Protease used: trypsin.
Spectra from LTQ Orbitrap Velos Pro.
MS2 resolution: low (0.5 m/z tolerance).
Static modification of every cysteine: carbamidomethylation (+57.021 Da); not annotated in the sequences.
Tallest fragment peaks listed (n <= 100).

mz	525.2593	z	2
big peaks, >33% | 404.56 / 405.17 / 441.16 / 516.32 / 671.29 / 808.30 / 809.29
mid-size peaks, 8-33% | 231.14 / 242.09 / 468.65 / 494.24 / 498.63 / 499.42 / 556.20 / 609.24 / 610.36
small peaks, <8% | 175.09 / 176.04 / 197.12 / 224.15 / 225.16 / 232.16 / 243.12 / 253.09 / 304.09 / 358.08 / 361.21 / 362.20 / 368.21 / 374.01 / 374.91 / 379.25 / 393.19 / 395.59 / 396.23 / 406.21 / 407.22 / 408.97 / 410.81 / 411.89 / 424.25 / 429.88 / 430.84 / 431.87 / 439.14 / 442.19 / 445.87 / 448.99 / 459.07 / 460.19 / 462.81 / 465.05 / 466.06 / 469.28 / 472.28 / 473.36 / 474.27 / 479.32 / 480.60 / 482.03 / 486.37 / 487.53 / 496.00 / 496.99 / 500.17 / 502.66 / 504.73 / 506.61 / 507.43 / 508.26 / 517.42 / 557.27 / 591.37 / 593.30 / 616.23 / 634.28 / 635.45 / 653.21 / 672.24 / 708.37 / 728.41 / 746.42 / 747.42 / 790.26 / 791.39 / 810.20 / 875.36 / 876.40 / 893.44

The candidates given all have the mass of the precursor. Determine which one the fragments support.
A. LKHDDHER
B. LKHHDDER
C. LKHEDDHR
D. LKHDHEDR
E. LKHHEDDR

Option A.

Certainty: confident
Peak assignments: {"175.09": "y1", "225.16": "b2-NH3", "242.09": "b2", "304.09": "y2", "361.21": "b3-H2O", "379.25": "b3", "404.56": "y6++", "441.16": "y3", "442.19": "y3 isotope", "468.65": "y7++", "494.24": "b4", "516.32": "precursor-H2O++", "556.20": "y4", "557.27": "y4 isotope", "609.24": "b5", "610.36": "b5 isotope", "653.21": "y5-H2O", "671.29": "y5", "672.24": "y5 isotope", "746.42": "b6", "747.42": "b6 isotope", "790.26": "y6-H2O", "808.30": "y6", "809.29": "y6 isotope", "875.36": "b7"}